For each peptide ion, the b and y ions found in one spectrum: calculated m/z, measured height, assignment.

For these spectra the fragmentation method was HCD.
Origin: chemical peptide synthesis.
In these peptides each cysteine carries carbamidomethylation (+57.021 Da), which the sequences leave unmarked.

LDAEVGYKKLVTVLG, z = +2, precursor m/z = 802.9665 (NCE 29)
BEGIN PEAKS
189.123;0.35 [y2]
229.118;0.70 [b2]
288.192;0.05 [y3]
300.155;0.74 [b3]
389.239;0.07 [y4]
429.198;1.00 [b4]
528.266;0.28 [b5]
559.316;0.05 [b10^2+]
585.288;0.09 [b6]
588.871;0.11 [y11^2+]
608.850;0.20 [b11^2+]
653.392;0.08 [y12^2+]
659.374;0.35 [b12^2+]
688.911;0.41 [y13^2+]
708.909;0.63 [b13^2+]
729.487;0.09 [y7]
746.424;0.06 [y14^2+]
748.351;0.13 [b7]
765.451;0.50 [b14^2+]
857.582;0.09 [y8]
1004.541;0.12 [b9]
1020.645;0.08 [y9]
1077.667;0.33 [y10]
1117.625;0.25 [b10]
1176.735;0.14 [y11]
1216.694;0.39 [b11]
1317.741;0.10 [b12]
1416.810;0.07 [b13]
END PEAKS

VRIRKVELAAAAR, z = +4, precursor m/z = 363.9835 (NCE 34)
BEGIN PEAKS
159.100;0.03 [y3^2+]
175.119;0.52 [y1]
194.619;0.03 [y4^2+]
230.137;0.02 [y5^2+]
246.156;0.43 [y2]
256.177;0.03 [b2]
263.185;0.05 [b4^2+]
294.527;0.01 [b7^3+]
317.193;0.89 [y3]
327.232;0.10 [b5^2+]
332.222;0.04 [b8^3+]
369.261;0.03 [b3]
376.766;0.06 [b6^2+]
388.230;1.00 [y4]
441.288;0.76 [b7^2+]
459.267;0.24 [y5]
497.830;0.22 [b8^2+]
525.362;0.04 [b4]
533.348;0.26 [b9^2+]
568.867;0.05 [b10^2+]
572.352;0.01 [y6]
881.568;0.01 [b7]
END PEAKS

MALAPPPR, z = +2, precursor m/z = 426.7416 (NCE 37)
BEGIN PEAKS
175.119;0.12 [y1]
203.085;0.70 [b2]
233.642;0.28 [y4^2+]
272.172;0.12 [y2]
316.169;0.22 [b3]
369.224;0.34 [y3]
466.277;1.00 [y4]
537.314;0.38 [y5]
650.398;0.22 [y6]
721.436;0.12 [y7]
END PEAKS